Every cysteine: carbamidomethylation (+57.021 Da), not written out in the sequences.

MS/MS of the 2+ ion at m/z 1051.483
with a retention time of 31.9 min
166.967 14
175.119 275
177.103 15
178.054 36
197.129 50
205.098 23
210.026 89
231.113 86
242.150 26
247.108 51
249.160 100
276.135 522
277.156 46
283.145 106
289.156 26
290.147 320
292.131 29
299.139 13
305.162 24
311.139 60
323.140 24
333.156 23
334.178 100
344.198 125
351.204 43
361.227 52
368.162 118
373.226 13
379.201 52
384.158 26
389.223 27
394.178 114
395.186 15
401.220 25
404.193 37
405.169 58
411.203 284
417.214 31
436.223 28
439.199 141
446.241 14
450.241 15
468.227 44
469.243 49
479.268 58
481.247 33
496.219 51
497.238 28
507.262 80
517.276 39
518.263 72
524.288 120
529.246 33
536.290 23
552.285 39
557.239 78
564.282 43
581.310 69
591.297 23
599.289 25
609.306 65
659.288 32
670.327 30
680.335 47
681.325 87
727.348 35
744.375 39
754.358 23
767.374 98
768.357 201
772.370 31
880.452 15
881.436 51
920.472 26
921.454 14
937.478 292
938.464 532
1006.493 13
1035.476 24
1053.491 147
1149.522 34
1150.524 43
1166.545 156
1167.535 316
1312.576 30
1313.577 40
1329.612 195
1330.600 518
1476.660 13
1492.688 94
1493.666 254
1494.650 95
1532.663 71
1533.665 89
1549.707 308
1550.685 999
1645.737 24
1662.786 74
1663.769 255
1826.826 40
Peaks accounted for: 175.119 y1 | 177.103 internal GF-CO | 205.098 internal GF | 249.160 internal YL-CO | 276.135 b3 | 277.156 internal YL | 283.145 internal FY-CO | 290.147 y2 | 311.139 internal FY | 334.178 internal YLG | 368.162 internal GFY | 384.158 internal GYY | 411.203 a4 | 439.199 b4 | 481.247 internal GFYL | 497.238 internal YLGY | 518.263 y4 | 524.288 a5 | 552.285 b5 | 581.310 a6 | 591.297 b6-H2O | 609.306 b6 | 681.325 y5 | 744.375 a7 | 754.358 b7-H2O | 768.357 y6 | 772.370 b7 | 881.436 y7 | 938.464 y8 | 1035.476 y9-H2O | 1053.491 y9 | 1149.522 y10-H2O | 1150.524 y10-H2O isotope | 1167.535 y10 | 1312.576 y11-H2O | 1313.577 y11-NH3 | 1330.600 y11 | 1493.666 y12 | 1532.663 y13-H2O | 1533.665 y13-NH3 | 1550.685 y13 | 1663.769 y14 | 1826.826 y15
First choice: AGFYLGYYNDGLSYLN[Deamidated]DR, 95%
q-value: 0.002; Observed mass: 2100.951 Da

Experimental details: The enzyme used for digestion was trypsin. MS2 spectra: HCD, acquired on Q Exactive HF.